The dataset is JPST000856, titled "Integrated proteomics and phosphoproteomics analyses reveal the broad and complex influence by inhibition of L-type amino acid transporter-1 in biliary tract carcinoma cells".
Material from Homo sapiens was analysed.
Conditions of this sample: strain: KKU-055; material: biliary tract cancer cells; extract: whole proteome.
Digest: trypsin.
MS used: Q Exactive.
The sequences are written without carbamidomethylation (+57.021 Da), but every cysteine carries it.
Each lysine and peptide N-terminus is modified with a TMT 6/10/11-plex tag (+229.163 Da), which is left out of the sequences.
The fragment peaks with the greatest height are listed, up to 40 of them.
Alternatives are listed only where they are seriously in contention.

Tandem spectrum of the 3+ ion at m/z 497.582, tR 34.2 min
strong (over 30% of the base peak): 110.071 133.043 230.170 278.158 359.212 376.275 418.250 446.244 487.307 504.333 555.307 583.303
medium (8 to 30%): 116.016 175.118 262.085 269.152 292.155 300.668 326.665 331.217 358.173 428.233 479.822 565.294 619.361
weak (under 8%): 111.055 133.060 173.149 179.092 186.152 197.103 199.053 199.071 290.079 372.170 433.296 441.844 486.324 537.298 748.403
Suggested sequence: ESHCEN[Deamidated]QK
Confidence: confident
Formula: C55[13C]8H101N15[15N]2O22S; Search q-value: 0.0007; Neutral mass: 1489.724 Da; Residues the ladder does not order: none
Matched peaks:
ion	m/z
imm H	110.07
b2	446.24
whole tag	230.17
y2	504.33
imm C(cam)	133.04
b3	583.30
y1	376.28
b1	359.21
a3	555.31
a2	418.25
y2-NH3	487.31
y3	619.36
b3++	292.16
b2-H2O	428.23
a1	331.22
b3-H2O	565.29
CE-CO internal	262.09
y4	748.40
CE internal	290.08
b4++	372.17
y2-H2O	486.32